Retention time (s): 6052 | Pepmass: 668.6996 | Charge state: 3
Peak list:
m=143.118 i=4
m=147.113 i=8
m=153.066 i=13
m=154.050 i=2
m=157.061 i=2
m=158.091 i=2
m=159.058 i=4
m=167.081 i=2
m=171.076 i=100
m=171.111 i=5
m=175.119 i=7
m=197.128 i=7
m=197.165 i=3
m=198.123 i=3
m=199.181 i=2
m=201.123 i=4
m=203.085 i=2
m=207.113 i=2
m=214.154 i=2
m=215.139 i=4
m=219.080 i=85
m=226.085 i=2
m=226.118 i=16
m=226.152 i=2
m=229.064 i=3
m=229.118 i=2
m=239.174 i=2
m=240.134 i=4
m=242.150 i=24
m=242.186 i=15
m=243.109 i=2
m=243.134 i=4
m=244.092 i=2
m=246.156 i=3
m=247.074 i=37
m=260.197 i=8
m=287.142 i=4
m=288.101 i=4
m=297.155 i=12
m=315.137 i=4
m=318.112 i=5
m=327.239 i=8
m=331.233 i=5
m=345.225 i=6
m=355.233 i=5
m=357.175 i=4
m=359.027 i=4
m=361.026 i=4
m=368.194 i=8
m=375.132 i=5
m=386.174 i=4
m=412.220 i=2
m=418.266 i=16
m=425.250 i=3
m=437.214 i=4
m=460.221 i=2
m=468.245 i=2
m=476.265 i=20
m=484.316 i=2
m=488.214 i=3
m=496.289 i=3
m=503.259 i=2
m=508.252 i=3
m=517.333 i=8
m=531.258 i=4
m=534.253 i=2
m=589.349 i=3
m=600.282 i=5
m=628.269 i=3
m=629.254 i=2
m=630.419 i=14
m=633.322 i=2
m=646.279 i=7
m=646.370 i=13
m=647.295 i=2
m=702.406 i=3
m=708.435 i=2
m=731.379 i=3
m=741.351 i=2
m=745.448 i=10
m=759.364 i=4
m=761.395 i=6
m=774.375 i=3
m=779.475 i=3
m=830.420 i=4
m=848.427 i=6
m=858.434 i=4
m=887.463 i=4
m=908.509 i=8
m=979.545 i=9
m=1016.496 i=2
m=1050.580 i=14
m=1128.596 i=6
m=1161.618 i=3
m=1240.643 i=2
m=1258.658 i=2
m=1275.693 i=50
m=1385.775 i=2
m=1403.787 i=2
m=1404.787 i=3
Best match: DMAGLLKPQAAYDLVSALK [secure, 99%]
Modified residues: none | Elemental formula: C90H150N22O27S | Calculated mass: 2003.0761 Da | Precursor mass error: +0.4 ppm | Backbone bonds with an ion: 16 of 18 | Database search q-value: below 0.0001 | Observed mass: 2003.077 Da
Assignments:
internal GL-CO	143.12
y1+	147.11
internal GL	171.11
internal PQ-CO	198.12
y4-NH3++	201.12
internal MA	203.09
a2+	219.08
internal PQ	226.12
b2-H2O+	229.06
internal DL	229.12
internal AGL	242.15
y2-H2O+	242.19
b2+	247.07
y2+	260.20
internal PQA	297.16
b3+	318.11
y3+	331.23
internal AGLL	355.23
internal PQAA	368.19
b4+	375.13
y4+	418.27
internal KPQA	425.25
a5+	460.22
b5+	488.21
y5+	517.33
internal PQAAY	531.26
y6+	630.42
internal PQAAYD	646.28
y7+	745.45
y8+	908.51
y9+	979.55
y10+	1050.58
y11-NH3+	1161.62
y12-NH3+	1258.66
y12+	1275.69
y13-H2O+	1385.78
y13+	1403.79
y13+ isotope	1404.79
Looks chimeric with: IENQEGVDNIKEILEVSDGLMVAR, 4+, precursor 668.59. Ions: y1+ 175.12, b2+ 243.13, y2+ 246.16, y3+ 345.23, b3+ 357.18, y4+ 476.27, y5+ 589.35, y6+ 646.37, y7+ 761.40, y8+ 848.43

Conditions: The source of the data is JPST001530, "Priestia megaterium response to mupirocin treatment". The sample was obtained from Priestia megaterium NBRC 15308 = ATCC 14581. The sample: strain: NBRC 15308 (ATCC 14581). The digestion used trypsin. Instrument | Q Exactive.